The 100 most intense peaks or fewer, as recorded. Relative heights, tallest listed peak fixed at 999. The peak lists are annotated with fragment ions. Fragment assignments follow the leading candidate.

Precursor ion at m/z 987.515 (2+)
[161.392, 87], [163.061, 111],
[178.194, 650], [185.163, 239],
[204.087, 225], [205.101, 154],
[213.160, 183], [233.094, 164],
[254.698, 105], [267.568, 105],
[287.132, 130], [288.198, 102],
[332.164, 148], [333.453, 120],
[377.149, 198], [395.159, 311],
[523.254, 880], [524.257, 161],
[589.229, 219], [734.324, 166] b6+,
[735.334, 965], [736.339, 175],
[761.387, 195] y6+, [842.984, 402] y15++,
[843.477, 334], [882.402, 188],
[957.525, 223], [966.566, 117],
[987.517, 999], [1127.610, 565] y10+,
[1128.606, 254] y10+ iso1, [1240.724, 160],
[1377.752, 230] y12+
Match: EC[+57.0215]PPIHIGLPVPTYPQR
Estimated probability: 0.90
Chemical formula: C90H140N24O24S | Intensity explained: 20% | Cleavages seen: 5 of 16 | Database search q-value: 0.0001 | Source protein: Electrogenic sodium bicarbonate cotransporter 4 (SLC4A5, Q9BY07) | Protein positions: 27-43 | Precursor neutral mass: 1973.015 Da | Stretches of unproven order: E1-C2, P3-I5, G8-V11, P12-R17

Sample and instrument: The biological source of the sample is Homo sapiens. Experimental condition: material: retinal pigment epithelium, organelle-enriched fraction; clinical group: early AMD (Minnesota Grading System stage 2). Cleaved with trypsin. Instrument = Orbitrap Fusion Lumos.